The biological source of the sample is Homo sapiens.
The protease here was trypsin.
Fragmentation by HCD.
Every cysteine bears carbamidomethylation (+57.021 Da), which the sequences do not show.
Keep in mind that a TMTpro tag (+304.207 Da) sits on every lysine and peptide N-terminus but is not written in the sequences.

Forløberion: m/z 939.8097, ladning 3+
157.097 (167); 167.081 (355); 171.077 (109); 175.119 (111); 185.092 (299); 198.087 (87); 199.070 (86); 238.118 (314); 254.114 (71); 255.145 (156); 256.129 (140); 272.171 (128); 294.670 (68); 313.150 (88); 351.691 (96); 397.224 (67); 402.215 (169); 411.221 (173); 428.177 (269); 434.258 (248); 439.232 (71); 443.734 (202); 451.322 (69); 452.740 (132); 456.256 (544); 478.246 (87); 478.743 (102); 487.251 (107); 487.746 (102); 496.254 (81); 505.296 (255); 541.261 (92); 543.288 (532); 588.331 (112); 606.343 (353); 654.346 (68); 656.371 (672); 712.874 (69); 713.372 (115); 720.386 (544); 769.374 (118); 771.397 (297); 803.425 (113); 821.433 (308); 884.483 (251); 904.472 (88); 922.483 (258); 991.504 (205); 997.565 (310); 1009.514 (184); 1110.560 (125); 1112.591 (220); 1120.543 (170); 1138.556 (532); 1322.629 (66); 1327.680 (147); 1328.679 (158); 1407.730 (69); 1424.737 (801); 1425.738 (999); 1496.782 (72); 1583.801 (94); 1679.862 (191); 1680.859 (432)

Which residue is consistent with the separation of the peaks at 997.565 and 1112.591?
Observed difference: 115.026. Matching residue: aspartate (D). Residue mass: 115.027.

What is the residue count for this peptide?
24 amino acid residues.

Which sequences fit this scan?
EATNTTSEPSAPSQDLLDLSPSPR, probability 0.99

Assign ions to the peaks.
175.119	y1 +R
272.171	y2 +P
456.256	y4 +PS
543.288	y5 +S
656.371	y6 +L
771.397	y7 +D
884.483	y8 +L
997.565	y9 +L
1112.591	y10 +D
1327.680	y12 +SQ
1424.737	y13 +P
712.874	y13 2+
1679.862	y16 +PSA
434.258	b1 +E
505.296	b2 +A
606.343	b3 +T
720.386	b4 +N
821.433	b5 +T
922.483	b6 +T
1009.514	b7 +S
1138.556	b8 +E
1322.629	b10 +PS
255.145	y2-NH3
439.232	y4-NH3
588.331	b3-H2O
803.425	b5-H2O
904.472	b6-H2O
991.504	b7-H2O
1120.543	b8-H2O
1110.560	a8
157.097	PS-CO internal
167.081	PS-H2O internal
185.092	PS internal
238.118	PSA-H2O internal
256.129	PSA internal
313.150	PSQ internal
428.177	PSQD internal
541.261	PSQDL internal
654.346	PSQDLL internal
713.372	y13 2+ isotope
1328.679	y12 isotope
1425.738	y13 isotope

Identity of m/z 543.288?
Ion y5 is the peak at m/z 543.288: the last 5 residues (SPSPR), charge 1+.

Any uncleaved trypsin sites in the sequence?
No, none.

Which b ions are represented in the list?
b1, b2, b3, b4, b5, b6, b7, b8 and b10.

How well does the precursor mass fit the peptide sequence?
The calculated m/z comes out at 939.8073, for an error of +2.6 ppm.